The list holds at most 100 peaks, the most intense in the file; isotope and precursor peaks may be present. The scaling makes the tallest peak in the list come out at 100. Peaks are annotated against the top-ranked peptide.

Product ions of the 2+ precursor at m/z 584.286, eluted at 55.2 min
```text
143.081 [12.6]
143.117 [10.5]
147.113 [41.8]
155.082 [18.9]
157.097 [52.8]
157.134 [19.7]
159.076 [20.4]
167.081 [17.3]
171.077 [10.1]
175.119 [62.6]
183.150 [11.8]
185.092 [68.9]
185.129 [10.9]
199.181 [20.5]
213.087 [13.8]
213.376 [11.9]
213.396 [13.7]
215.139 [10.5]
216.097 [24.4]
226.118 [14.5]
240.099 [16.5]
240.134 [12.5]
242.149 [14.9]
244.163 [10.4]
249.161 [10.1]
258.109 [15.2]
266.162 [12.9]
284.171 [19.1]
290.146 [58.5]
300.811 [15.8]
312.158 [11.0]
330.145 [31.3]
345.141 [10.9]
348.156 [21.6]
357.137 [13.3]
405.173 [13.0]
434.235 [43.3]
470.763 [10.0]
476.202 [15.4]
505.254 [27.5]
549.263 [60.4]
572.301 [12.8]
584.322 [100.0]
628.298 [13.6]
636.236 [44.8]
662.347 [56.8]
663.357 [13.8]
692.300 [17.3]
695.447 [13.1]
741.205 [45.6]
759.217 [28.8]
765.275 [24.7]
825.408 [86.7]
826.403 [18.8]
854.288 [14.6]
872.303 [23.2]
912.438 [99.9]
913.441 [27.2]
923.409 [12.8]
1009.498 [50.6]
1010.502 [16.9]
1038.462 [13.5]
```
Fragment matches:
159.076 → b2
175.119 → y1
330.145 → int PSY-H2O
348.156 → int PSY
434.235 → y4
505.254 → y9^2
549.263 → y5
662.347 → y6
825.408 → y7
912.438 → y8
913.441 → y8 M+1
1009.498 → y9
1010.502 → y9 M+1
Best hit: SAPSYLDSATR
Conf.: firm
Molecular formula: C49H78N14O19; From protein: Protein phosphatase 6, regulatory subunit 1 (Ppp6r1, A0ABK0LTU6)
Probably co-isolated: EC(+57.02)C(+57.02)HGDLLEC(+57.02)ADDR, charge 3, m/z 583.89; its peaks: y2 290.146, y3 405.173, y5 636.236, b6 759.217, b7 872.303

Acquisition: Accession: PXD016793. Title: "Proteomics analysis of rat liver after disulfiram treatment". The sample was obtained from Rattus norvegicus. Experimental condition: strain: Sprague-Dawley; material: liver; treatment: disulfiram; dose: 100 mg/kg body weight; medium: standard diet; time: 12 weeks. The digest was prepared with trypsin. Which instrument and fragmentation? Q Exactive and HCD.